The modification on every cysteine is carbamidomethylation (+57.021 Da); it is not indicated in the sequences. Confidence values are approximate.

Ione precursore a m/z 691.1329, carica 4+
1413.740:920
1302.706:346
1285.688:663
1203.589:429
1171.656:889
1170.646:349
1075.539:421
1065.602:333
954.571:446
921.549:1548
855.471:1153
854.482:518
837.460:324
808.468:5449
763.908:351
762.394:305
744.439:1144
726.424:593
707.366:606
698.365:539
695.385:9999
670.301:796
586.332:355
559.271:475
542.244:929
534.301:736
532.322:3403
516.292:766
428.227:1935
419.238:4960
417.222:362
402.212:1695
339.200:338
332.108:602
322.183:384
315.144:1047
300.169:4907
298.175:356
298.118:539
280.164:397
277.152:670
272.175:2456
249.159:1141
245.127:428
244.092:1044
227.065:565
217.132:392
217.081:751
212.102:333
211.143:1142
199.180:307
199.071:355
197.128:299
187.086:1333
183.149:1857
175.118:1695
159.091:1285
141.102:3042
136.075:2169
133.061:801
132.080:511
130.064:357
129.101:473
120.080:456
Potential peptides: {"LWQPIPVHTVPLSEDQLLYLPFR": 0.90}
Theoretical neutral mass: 2760.5003 Da
Bond coverage: 10 of 22
Measured neutral mass: 2760.502 Da
Annotated peaks: 120.08 Imm-F | 136.08 Imm-Y | 159.09 Imm-W | 175.12 y(1) | 183.15 int(PI-CO) | 197.13 int(PV) | 199.07 int(SE-H2O) | 211.14 int(PI) | 217.08 int(SE) | 217.13 int(PF-CO) | 244.09 int(DQ) | 245.13 int(PF) | 249.16 int(LY-CO) | 272.18 a(2) | 277.15 int(LY) | 280.16 int(TVP-H2O) | 298.18 int(TVP) | 300.17 b(2) | 315.14 int(WQ) | 322.18 y(2) | 332.11 int(SED) | 339.20 int(QPI) | 402.21 y(3)-NH3 | 419.24 y(3) | 428.23 b(3) | 532.32 y(4) | 534.30 int(PVHTV) | 542.24 int(PLSED) | 586.33 b(10)^2 | 670.30 int(PLSEDQ) | 695.39 y(5) | 808.47 y(6) | 921.55 y(7) | 1171.66 b(10) | 1285.69 b(22)-NH3^2

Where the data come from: Material from Homo sapiens was analysed. Fragmented by HCD.